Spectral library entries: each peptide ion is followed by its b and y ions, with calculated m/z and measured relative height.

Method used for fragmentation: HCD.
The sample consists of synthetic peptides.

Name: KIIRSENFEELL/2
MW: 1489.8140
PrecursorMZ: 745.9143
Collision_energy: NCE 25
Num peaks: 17
132.10 4 y1
242.19 1 b2
245.19 14 y2
374.23 3 y3
494.78 3 b8++
503.27 1 y4
511.37 2 b4
559.30 16 b9++
623.82 100 b10++
680.37 83 b11++
727.45 4 b6
841.49 4 b7
988.56 5 b8
1117.60 10 b9
1246.64 16 b10
1249.64 2 y10
1362.73 1 y11

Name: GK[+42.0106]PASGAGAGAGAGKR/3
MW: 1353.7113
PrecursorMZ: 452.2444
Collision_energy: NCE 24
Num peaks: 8
228.13 19 b2
480.25 5 y12++
515.77 3 y13++
564.30 100 y14++
616.35 2 y7
744.41 2 y9
872.47 1 y11
959.50 2 y12

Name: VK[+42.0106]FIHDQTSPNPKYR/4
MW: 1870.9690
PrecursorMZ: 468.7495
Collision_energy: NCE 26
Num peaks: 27
175.12 1 y1
270.18 18 b2
282.17 17 y4++
334.20 5 b5++
338.18 8 y2
387.72 19 y6++
391.71 4 b6++
417.25 4 b3
431.23 6 y7++
448.22 38 y11+++
455.74 1 b7++
466.28 4 y3
481.76 6 y8++
485.92 13 y12+++
506.27 1 b8++
530.33 2 b4
534.94 88 y13+++
545.79 4 y9++
549.78 2 b9++
563.33 26 y4
591.64 100 y14+++
603.30 17 y10++
671.83 18 y11++
677.37 4 y5
728.37 4 y12++
774.43 15 y6
861.46 3 y7

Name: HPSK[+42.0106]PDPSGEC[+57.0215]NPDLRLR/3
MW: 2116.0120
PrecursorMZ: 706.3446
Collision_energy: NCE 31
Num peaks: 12
235.12 35 b2
279.20 11 y4++
522.27 3 y8++
557.39 5 y4
704.34 3 b6
707.35 100 y12++
764.86 2 y13++
769.47 2 y6
813.39 30 y14++
898.44 8 y15++
941.96 25 y16++
990.48 20 y17++

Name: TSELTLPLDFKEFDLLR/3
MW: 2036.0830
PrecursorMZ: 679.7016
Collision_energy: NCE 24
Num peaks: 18
175.12 2 y1
189.09 19 b2
318.13 19 b3
401.29 2 y3
431.21 10 b4
532.26 2 b5
534.30 8 y8++
645.35 2 b6
696.88 86 y11++
753.42 38 y12++
792.43 2 y6
803.95 100 y13++
860.49 81 y14++
925.01 61 y15++
968.52 11 y16++
970.51 2 b9
1182.62 2 y9
1392.75 6 y11

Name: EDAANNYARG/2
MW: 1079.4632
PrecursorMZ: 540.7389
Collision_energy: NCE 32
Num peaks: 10
232.14 13 y2
245.08 55 b2
303.18 33 y3
316.11 24 b3
466.24 38 y4
580.28 65 y5
694.33 100 y6
765.36 58 y7
836.40 36 y8
951.43 11 y9

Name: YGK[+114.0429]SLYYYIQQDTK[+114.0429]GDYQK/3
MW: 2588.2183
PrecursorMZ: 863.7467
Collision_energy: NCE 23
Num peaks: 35
147.11 16 y1
275.17 13 y2
438.23 30 y3
463.23 78 b3
477.24 12 y7++
495.24 11 b7++
534.75 10 y8++
550.26 14 b4
553.26 9 y4
576.77 34 b8++
598.78 22 y9++
610.28 62 y5
633.31 10 b9++
662.81 53 y10++
663.35 46 b5
697.34 16 b10++
719.35 47 y11++
800.88 51 y12++
818.89 8 b12++
826.41 62 b6
852.42 31 y6
882.42 57 y13++
953.47 34 y7
963.95 71 y14++
989.47 62 b7
990.48 51 b14++
1020.49 31 y15++
1064.01 100 y16++
1068.50 69 y8
1076.50 18 b16++
1152.54 70 b8
1158.03 10 b17++
1196.55 60 y9
1265.62 45 b9
1324.61 52 y10

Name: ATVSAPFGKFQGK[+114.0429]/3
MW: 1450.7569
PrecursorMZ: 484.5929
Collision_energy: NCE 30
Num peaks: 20
131.08 5 y1++
173.09 18 b2
261.16 9 y1
318.18 13 y2
359.19 3 b4
430.24 5 b9++
446.24 2 y3
463.25 4 y7++
503.77 3 b10++
511.77 100 y8++
547.29 10 y9++
590.81 3 y10++
593.30 4 y4
640.34 2 y11++
721.40 6 y5
778.42 24 y6
925.49 19 y7
1022.54 16 y8
1093.58 1 y9
1180.61 1 y10

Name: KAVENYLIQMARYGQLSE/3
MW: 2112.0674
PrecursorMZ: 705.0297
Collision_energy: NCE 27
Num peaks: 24
148.06 41 y1
235.09 78 y2
348.18 8 y3
409.72 9 b7++
428.25 3 b4
466.27 5 b8++
530.30 6 b9++
542.29 5 b5
631.33 3 b11++
696.32 4 y6
705.36 92 b6
709.38 19 b12++
790.92 10 b13++
818.44 38 b7
819.43 27 b14++
852.42 8 y7
883.46 100 b15++
923.46 19 y8
931.52 27 b8
940.00 72 b16++
983.51 25 b17++
1054.50 15 y9
1059.58 7 b9
1182.56 10 y10

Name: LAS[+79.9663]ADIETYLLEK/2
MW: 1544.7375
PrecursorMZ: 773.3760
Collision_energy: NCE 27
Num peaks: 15
147.11 23 y1
185.13 32 b2
276.16 25 y2
352.13 24 b3
389.24 26 y3
502.32 24 y4
538.19 36 b5
665.39 25 y5
716.83 7 y12++
766.43 56 y6
895.48 100 y7
1008.56 75 y8
1123.59 71 y9
1194.63 28 y10
1361.62 36 y11